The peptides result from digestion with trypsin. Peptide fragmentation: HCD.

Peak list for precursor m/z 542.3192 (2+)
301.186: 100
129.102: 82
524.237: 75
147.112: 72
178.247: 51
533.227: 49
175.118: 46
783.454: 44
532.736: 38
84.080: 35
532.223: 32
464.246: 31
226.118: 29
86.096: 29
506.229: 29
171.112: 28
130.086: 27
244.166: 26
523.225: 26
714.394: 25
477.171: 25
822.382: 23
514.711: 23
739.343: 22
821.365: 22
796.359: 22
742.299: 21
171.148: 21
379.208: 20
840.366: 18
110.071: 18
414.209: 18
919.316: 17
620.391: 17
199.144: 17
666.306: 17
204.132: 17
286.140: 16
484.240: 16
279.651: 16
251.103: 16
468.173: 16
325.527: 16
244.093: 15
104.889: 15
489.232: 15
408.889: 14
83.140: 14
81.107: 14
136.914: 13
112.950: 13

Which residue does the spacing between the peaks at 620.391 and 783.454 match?
The interval measures 163.063 and matches tyrosine (Y), residue mass 163.063.

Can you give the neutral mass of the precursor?
1082.624 Da; that is (m/z − 1.00728) times 2.

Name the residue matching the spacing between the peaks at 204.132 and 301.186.
The interval measures 97.054 and matches proline (P), residue mass 97.053.

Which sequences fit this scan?
KLQHLYPGK (98%)

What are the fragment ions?
y3: 301.186
y1-H2O: 129.102
y1: 147.112
b6: 783.454
Imm-K-NH3: 84.080
y4: 464.246
Imm-L/I: 86.096
y1-NH3: 130.086
y6: 714.394
LQH internal: 379.208
Imm-H: 110.071
HLY internal: 414.209
b5: 620.391
y2: 204.132

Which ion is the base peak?
Peak at m/z 301.186, assigned y3: the last 3 residues (PGK), charge 1+.

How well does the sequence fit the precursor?
Compared with the calculated m/z (542.3191), the error amounts to +0.2 ppm.